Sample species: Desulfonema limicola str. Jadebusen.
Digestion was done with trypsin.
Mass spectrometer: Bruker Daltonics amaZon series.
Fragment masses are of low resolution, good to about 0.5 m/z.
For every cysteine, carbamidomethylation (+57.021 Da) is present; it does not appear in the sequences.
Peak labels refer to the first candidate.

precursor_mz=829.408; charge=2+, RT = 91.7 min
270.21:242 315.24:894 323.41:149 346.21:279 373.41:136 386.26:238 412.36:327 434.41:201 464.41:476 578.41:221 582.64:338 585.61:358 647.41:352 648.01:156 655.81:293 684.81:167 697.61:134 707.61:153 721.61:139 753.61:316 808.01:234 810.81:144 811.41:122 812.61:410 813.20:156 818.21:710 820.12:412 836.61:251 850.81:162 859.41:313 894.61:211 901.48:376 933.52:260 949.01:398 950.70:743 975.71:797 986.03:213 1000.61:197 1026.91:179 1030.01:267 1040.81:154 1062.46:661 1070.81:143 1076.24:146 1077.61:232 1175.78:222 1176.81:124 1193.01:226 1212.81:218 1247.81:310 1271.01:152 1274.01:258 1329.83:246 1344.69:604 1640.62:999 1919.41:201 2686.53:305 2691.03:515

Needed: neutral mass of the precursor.
Taking the proton mass 1.00728 off the m/z and then multiplying by 2 gives 1656.801 Da.

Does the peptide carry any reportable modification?
Nope.

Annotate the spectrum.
{"y3": 315.24, "y4": 386.26, "b5": 412.36, "b7-H2O": 578.41, "y6": 582.64, "y7": 697.61, "y8": 812.61, "parent-H2O(2+)": 820.12, "a10": 933.52, "y9": 975.71, "y10": 1062.46, "y11": 1175.78, "y11 isotope": 1176.81}

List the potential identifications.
{"GPSAVALSYDDPVAPAK": 0.99}

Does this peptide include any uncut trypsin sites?
None were missed.

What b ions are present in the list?
b5.